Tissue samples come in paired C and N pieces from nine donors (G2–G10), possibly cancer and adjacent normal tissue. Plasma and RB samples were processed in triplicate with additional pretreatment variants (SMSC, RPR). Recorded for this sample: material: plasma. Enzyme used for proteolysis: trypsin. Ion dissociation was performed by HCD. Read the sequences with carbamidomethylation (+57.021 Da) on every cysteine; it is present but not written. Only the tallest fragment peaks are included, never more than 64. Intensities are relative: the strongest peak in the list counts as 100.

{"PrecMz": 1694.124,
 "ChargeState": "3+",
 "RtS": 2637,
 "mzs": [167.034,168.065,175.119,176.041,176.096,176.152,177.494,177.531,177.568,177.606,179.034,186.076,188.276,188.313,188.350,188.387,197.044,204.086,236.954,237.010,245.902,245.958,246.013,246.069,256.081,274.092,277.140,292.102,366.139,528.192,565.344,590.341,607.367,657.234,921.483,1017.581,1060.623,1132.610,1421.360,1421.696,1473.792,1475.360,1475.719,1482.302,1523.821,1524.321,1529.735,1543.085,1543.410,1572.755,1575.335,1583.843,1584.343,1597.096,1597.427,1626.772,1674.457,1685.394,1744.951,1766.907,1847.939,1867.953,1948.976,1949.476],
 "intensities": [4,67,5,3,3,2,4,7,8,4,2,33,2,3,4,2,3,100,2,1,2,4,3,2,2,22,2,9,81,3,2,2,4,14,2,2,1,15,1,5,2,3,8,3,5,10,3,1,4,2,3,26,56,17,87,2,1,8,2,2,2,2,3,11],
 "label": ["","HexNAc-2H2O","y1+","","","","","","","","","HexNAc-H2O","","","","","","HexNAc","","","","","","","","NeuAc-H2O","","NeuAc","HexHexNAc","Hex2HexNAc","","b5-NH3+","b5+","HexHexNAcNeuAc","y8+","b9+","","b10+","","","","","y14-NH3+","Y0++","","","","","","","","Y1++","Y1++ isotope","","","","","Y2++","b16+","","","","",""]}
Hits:
1) LSLHRPALEDLLLGSEAN[+2116.7564]LTCTLTGLR (highly likely, 90%)
Modified residues: an N-glycan of composition HexNAc5Hex5NeuAc1 on N18
Molecular formula: C209H351N43O99S
Calculated mass: 5079.3474 Da
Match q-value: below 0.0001
Order not shown by the fragments: L1-R5, P6-E9, L11-E16, A17-L19, T20-L26